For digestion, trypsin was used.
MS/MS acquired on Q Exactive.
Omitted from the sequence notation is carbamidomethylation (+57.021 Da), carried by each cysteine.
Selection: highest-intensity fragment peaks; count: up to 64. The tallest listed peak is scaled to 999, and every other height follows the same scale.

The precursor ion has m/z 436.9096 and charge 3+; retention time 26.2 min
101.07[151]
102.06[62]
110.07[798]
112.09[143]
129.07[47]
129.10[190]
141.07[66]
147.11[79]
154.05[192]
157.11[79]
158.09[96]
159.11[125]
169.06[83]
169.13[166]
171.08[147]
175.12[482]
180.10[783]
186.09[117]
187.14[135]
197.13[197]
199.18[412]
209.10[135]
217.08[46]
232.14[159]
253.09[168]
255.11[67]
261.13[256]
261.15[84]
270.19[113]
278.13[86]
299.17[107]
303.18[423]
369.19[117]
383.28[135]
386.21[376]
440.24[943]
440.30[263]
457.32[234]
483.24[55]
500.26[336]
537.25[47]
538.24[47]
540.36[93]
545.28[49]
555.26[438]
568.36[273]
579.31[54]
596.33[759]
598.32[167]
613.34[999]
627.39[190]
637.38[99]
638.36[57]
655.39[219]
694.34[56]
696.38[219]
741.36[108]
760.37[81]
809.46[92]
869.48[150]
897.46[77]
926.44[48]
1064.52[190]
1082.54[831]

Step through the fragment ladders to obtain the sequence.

Precursor (3+) at m/z 436.9096: neutral mass 1307.707 Da.

Here is the y series, read from the C-terminus and starting from water plus a proton (19.018):
y1 175.12: +156.10 = R
y2 232.14: +57.02 = G
y3 303.18: +71.04 = A
y4 440.24: +137.06 = H
y5 555.26: +115.02 = D
y7 741.36: +186.10 = a mass that would fit S + V
y9 926.44: +185.08 = a mass that would fit A + N, or G + Q
Interval from the last y ion to the full peptide (MH+): 382.27 = a gap (residues unknown)

The b-ion series, read from the N-terminus, with a start of 1.007 (one proton):
b2 270.19: +269.18 = a mass that would fit L/I + R
b3 383.28: +113.09 = L/I
b4 440.30: +57.02 = G
b5 568.36: +128.06 = Q
b6 655.39: +87.03 = S
b8 869.48: +214.09 = a mass that would fit D + V

Between the cleavages of b 655.39 and y 555.26, by the precursor mass: 99.07 = V

That gives <gap 269.18>LGQSVDHAGR; these steps do not settle the rest. Leu and Ile weigh the same, so both are written L.

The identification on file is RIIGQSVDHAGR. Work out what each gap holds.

- RI: calculated 269.185, observed 269.18
Its calculated mass is 1307.706 Da, and the precursor gives 1307.707.

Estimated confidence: 99%
Labelled peaks: 175.12 is y1, 232.14 is y2, 303.18 is y3, 440.24 is y4, 555.26 is y5, 278.13 is y5(2+), 741.36 is y7, 926.44 is y9, 270.19 is b2, 383.28 is b3, 440.30 is b4, 568.36 is b5, 655.39 is b6, 869.48 is b8, 157.11 is y1-H2O, 158.09 is y1-NH3, 537.25 is y5-H2O, 538.24 is y5-NH3, 637.38 is b6-H2O, 638.36 is b6-NH3, 540.36 is a5, 627.39 is a6, 299.17 is IGQ internal, 101.07 is Imm-Q, 110.07 is Imm-H, 112.09 is Imm-R-NH3